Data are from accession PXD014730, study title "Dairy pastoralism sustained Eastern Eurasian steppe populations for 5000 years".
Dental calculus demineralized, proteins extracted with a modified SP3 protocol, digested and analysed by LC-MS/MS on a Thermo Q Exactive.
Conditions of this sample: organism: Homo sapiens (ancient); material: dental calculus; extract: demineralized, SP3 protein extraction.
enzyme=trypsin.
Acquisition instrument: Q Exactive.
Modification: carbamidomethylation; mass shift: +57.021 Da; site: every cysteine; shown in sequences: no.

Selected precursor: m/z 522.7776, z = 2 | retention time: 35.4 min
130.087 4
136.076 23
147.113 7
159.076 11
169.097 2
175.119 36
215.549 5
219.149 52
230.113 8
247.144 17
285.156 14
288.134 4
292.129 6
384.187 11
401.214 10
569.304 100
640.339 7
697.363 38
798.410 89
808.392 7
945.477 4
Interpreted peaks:
175.12,y(1) +R
401.21,y(3) +PE
569.30,y(5) +PA
285.16,y(5) 2+
640.34,y(6) +A
697.36,y(7) +G
798.41,y(8) +T
945.48,y(9) +F
247.14,b(2) +VF
384.19,y(3)-NH3
219.15,a(2)
159.08,TG internal
169.10,AP internal
230.11,TGA internal
Matches:
1) VFTGAPAPER - 99%
Mods: none
Precursor mass error: +0.6 ppm
Intensity explained: 88%
Bonds covered: 7 of 9
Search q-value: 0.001
Order taken from the database: P6-A7, P8-E9